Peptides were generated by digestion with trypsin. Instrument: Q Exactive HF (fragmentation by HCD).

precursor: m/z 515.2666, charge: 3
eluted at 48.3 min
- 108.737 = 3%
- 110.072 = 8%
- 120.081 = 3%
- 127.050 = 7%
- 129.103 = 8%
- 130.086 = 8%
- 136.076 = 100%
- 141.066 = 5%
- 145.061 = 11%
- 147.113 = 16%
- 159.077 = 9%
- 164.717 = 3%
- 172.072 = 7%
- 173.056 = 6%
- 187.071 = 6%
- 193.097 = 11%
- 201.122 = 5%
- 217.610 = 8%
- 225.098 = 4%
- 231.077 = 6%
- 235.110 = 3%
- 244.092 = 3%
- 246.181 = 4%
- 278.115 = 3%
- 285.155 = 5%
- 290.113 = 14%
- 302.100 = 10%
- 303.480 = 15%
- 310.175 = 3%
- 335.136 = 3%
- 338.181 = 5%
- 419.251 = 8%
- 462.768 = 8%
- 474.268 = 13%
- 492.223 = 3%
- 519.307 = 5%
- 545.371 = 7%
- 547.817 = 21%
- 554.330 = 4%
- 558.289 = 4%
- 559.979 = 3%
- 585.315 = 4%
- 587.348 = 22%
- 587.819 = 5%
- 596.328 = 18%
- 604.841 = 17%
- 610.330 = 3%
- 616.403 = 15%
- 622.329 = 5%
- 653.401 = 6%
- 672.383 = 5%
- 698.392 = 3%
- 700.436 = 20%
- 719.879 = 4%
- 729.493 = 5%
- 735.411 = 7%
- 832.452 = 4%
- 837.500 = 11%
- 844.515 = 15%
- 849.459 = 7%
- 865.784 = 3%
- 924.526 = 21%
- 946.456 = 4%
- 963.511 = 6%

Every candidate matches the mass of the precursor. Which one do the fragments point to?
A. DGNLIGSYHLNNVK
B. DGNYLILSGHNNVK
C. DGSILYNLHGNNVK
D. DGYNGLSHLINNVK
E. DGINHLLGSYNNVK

DGYNGLSHLINNVK, labeled D. Counting the matched b and y ions gives 5 for A, 5 for B, 4 for C, 13 for D and 4 for E.

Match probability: 0.99
Ions assigned:
147.113 → y1 +K
246.181 → y2 +V
474.268 → y4 +NN
587.348 → y5 +I
700.436 → y6 +L
837.500 → y7 +H
419.251 → y7(2+)
924.526 → y8 +S
462.768 → y8(2+)
519.307 → y9(2+) +L
547.817 → y10(2+) +G
604.841 → y11(2+) +N
173.056 → b2 +DG
129.103 → y1-H2O
130.086 → y1-NH3
596.328 → y11-NH3(2+)
145.061 → a2
172.072 → int NG
201.122 → int LS
225.098 → int SH
278.115 → int YN
285.155 → int NGL
335.136 → int GYN
338.181 → int LSH
110.072 → imm. H
136.076 → imm. Y
Looks chimeric with: GEDLATAILK/2 at m/z 515.79, with b2 187.071, b3 302.100, y6 616.403, y7 729.493, y8 844.515